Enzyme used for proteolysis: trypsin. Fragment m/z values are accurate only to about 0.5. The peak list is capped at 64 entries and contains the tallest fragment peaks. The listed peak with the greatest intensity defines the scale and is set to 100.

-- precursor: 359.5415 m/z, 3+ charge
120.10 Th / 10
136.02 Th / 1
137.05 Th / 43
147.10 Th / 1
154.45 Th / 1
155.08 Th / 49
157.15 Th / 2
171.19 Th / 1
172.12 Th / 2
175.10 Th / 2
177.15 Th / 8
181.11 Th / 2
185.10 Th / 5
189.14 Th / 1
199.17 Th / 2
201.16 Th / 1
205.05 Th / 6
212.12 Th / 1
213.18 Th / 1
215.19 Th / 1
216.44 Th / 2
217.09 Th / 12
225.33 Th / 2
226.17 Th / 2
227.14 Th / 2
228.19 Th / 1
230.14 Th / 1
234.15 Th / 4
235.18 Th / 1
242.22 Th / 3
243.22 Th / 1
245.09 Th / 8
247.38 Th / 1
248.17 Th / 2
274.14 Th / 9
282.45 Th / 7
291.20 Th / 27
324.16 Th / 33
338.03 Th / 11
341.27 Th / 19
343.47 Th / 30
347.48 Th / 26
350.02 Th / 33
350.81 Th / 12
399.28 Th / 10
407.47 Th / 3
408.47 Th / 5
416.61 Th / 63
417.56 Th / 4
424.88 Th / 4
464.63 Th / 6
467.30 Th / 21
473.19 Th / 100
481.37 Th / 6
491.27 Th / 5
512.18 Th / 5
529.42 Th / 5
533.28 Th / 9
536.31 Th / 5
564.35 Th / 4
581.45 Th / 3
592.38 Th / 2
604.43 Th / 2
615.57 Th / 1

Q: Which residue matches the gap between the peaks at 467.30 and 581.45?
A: Subtraction gives 114.15, which matches the residue mass of asparagine (N) (114.04).

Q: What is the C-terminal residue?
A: K, that is, lysine.

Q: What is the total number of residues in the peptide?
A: Number of residues: 9.

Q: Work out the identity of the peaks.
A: 155.08: y1 +K[+8.0142], 467.30: y4 +QLA, 234.15: y4++, 581.45: y5 +N, 291.20: y5++, 416.61: y7++ +DK[+8.0142], 473.19: y8++ +L, 245.09: b2 +ML, 137.05: y1-H2O, 217.09: a2

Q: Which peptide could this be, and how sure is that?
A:
- MLDK[+8.0142]NQLAK[+8.0142] (confidence 95%)

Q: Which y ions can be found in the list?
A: y1, y4, y5, y7 and y8.

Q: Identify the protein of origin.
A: Probable uridylyltransferase SAV2171 (SAV2171, Q99S95), residues 1 to 9.

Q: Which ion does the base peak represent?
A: The identity of the m/z 473.19 peak is y8++: the last 8 residues (LDKNQLAK), charge 2+.

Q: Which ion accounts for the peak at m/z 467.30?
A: The identity of the m/z 467.30 peak is y4: the last 4 residues (QLAK), charge 1+.